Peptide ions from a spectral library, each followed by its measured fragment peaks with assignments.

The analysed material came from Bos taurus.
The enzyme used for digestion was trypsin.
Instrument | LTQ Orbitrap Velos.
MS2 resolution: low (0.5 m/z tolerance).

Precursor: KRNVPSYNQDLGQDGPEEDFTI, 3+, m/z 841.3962
1207.53:4 [y11]
1197.24:4
1196.26:25 [b21²⁺]
1187.24:15 [b21-H2O²⁺]
1174.23:4
1146.52:12
1145.75:100 [b20²⁺]
1137.61:4
1136.79:9 [b20-H2O²⁺]
1082.26:4
1073.13:4
1072.20:34 [b19²⁺]
1063.36:5
1024.06:4
1015.55:4
1014.66:27 [b18²⁺]
1005.69:6
1003.46:4
1000.57:5
998.02:5
978.22:4
973.83:5
950.18:16 [b17²⁺]
941.01:4
929.67:3
927.70:4
925.27:3
924.44:7
913.76:4
907.48:8 [y8]
867.45:3
815.52:11
814.83:18
810.90:12
809.66:7
808.97:18
808.36:28 [b14²⁺]
801.48:5
800.28:5
799.16:4
797.96:69 [b21³⁺]
792.08:29
788.69:3
786.24:12
783.17:8
782.32:6
776.63:5
775.16:6
764.53:4
760.71:5
755.23:5
754.43:6
751.01:20 [b13²⁺]
749.39:4
742.06:7
740.72:4
737.30:4
735.31:4 [y6-H2O]
715.38:9 [b19³⁺]
709.52:4
658.66:15 [b11²⁺]
602.00:12 [b10²⁺]
544.31:4
498.36:5 [b4]
Assignment confidence: secure